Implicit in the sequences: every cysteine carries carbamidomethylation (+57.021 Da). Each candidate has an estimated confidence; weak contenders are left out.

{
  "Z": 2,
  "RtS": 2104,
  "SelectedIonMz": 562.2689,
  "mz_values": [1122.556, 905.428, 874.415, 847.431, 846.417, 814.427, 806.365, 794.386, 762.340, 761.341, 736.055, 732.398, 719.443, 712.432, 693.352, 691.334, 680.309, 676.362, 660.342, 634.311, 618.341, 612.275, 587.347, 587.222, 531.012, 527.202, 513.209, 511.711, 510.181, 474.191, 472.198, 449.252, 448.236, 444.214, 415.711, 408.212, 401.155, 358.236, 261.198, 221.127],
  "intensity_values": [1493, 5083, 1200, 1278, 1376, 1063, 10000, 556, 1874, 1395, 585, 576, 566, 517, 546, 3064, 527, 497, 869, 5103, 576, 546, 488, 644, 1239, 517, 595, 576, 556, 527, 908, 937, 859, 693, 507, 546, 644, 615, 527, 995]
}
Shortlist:
#1 AFVDGWATEK (prob. 0.99)
Mods: none | Molecular formula: C52H74N12O16 | Calculated monoisotopic mass: 1122.5346 Da | Explained intensity: 48% | Backbone bonds with an ion: 5 of 9 | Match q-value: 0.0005 | Measured neutral mass: 1122.523 Da | Specificity: one end was not made by the enzyme | Order not fixed by the main ion series: A1-F2, A7-K10
What each peak is: 444.214 y8-H2O^2+, 448.236 y4, 634.311 y5, 691.334 y6, 806.365 y7, 905.428 y8

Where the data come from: Digestion: trypsin.